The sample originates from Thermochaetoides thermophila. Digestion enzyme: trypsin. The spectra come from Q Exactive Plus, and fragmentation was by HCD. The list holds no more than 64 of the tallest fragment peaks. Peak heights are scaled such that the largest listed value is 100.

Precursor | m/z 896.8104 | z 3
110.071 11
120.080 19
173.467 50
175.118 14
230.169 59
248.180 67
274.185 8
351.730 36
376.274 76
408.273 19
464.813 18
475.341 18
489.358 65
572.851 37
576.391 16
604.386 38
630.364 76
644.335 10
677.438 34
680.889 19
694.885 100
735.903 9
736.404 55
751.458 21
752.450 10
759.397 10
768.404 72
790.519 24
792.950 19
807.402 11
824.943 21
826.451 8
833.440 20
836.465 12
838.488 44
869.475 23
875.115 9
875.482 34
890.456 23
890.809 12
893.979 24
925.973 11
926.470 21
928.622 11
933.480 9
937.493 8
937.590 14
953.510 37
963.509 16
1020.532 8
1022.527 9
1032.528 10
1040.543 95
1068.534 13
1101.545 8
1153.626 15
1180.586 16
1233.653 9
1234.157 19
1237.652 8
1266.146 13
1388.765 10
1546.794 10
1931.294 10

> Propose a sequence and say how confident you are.
[TMT6plex]-K[TMT6plex]DIITDDEM[Oxidation]ISDSFDLK[TMT6plex] (high)

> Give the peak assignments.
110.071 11 unassigned
120.080 19 F immonium
173.467 50 unassigned
175.118 14 unassigned
230.169 59 tag ion
248.180 67 unassigned
274.185 8 unassigned
351.730 36 b2++
376.274 76 y1+
408.273 19 b3++
464.813 18 b4++
475.341 18 unassigned
489.358 65 y2+
572.851 37 b6++
576.391 16 unassigned
604.386 38 y3+
630.364 76 b7++
644.335 10 unassigned
677.438 34 unassigned
680.889 19 unassigned
694.885 100 b8++
735.903 9 unassigned
736.404 55 unassigned
751.458 21 y4+
752.450 10 unassigned
759.397 10 b9-H2O++
768.404 72 b9++
790.519 24 unassigned
792.950 19 unassigned
807.402 11 unassigned
824.943 21 b10++
826.451 8 unassigned
833.440 20 unassigned
836.465 12 unassigned
838.488 44 y5+
869.475 23 unassigned
875.115 9 unassigned
875.482 34 precursor-CH4SO+++
890.456 23 unassigned
890.809 12 precursor-H2O+++
893.979 24 unassigned
925.973 11 b12++
926.470 21 b12++ iso1
928.622 11 b4+
933.480 9 unassigned
937.493 8 unassigned
937.590 14 unassigned
953.510 37 y6+
963.509 16 unassigned
1020.532 8 unassigned
1022.527 9 y7-H2O+
1032.528 10 unassigned
1040.543 95 y7+
1068.534 13 unassigned
1101.545 8 unassigned
1153.626 15 y8+
1180.586 16 unassigned
1233.653 9 unassigned
1234.157 19 unassigned
1237.652 8 unassigned
1266.146 13 unassigned
1388.765 10 b8+
1546.794 10 unassigned
1931.294 10 unassigned